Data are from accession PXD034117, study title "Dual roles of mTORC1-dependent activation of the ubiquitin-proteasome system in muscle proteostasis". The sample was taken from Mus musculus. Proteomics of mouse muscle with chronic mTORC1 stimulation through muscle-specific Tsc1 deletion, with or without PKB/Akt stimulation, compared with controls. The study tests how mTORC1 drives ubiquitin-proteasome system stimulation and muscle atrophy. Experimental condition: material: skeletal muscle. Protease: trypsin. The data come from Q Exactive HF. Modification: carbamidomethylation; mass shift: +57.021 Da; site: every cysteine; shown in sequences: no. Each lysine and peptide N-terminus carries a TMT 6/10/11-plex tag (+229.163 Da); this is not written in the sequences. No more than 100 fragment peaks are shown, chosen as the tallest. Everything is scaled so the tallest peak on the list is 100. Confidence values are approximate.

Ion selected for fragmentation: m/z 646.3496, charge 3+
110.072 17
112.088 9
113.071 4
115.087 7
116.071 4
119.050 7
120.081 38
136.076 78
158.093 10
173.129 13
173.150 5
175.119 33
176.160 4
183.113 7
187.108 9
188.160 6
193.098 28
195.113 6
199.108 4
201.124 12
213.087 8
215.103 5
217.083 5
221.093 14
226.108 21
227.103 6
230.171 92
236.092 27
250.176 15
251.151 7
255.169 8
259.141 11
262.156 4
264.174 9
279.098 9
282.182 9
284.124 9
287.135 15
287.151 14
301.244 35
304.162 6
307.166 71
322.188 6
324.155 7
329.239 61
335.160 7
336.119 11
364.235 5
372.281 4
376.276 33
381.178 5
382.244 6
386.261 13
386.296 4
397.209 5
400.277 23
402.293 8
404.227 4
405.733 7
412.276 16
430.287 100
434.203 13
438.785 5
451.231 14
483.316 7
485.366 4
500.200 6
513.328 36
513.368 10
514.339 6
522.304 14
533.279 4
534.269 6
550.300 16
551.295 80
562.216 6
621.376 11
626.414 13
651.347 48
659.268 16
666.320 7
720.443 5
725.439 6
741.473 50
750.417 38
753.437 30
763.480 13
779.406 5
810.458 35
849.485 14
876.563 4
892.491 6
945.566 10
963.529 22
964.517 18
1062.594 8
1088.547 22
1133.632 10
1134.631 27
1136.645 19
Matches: {"VTPPEGYDVVTVFRE": "firm"}
PTMs: only the fixed ones | Chemical formula: C86[13C]4H138N19[15N]O27 | Precursor error: +6.4 ppm | Backbone bonds with an ion: 11 of 14 | Source protein: PDZ and LIM domain protein 1 (Pdlim1, O70400) | Position in protein: 313-327 | Species: Mus musculus | Observed mass: 1936.027 Da | Residues whose order the peaks leave open: P3-E5, R14-E15
Explained peaks: 430.287 [b2], 230.171 [intact tag], 136.076 [Y immonium], 329.239 [b1], 651.347 [y5], 750.417 [y6], 120.081 [F immonium], 301.244 [a1], 810.458 [b6], 753.437 [b5], 1088.547 [b8], 964.517 [y8], 412.276 [b2-H2O], 550.300 [y4], 659.268 [internal-PPEGYD], 287.135 [y2-NH3], 849.485 [y7], 451.231 [y3], 434.203 [y3-NH3], 336.119 [internal-GYD], 112.088 [R-NH3 immonium], 284.124 [internal-PEG], 402.293 [a2], 324.155 [internal-PPE], 304.162 [y2], 562.216 [internal-PEGYD], 725.439 [a5], 381.178 [internal-PPEG]